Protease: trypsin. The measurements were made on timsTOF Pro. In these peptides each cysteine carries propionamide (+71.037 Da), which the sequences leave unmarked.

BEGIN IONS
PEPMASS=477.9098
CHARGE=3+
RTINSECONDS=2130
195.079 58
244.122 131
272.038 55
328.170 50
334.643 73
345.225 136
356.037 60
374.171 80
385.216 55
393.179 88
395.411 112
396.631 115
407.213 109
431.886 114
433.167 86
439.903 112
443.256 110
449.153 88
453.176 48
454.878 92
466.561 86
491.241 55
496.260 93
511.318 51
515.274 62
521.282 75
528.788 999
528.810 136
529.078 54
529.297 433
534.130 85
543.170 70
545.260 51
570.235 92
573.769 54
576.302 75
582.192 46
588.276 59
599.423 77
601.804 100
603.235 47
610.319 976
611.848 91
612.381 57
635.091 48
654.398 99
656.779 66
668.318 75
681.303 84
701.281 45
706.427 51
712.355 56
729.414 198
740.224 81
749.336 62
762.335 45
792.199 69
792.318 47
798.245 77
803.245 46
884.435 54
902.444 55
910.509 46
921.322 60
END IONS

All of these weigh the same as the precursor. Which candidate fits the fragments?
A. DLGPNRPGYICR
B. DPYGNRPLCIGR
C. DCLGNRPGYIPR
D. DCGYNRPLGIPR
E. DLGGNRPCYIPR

Choice B (DPYGNRPLCIGR).

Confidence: 0.99
Interpreted peaks: 528.788 is y9^2+; 610.319 is y10^2+; 729.414 is y6; 345.225 is y3; 443.256 is y7^2+; 407.213 is y10^3+; 601.804 is y10-17^2+; 433.167 is b4; 195.079 is b2-18; 328.170 is internal-GNR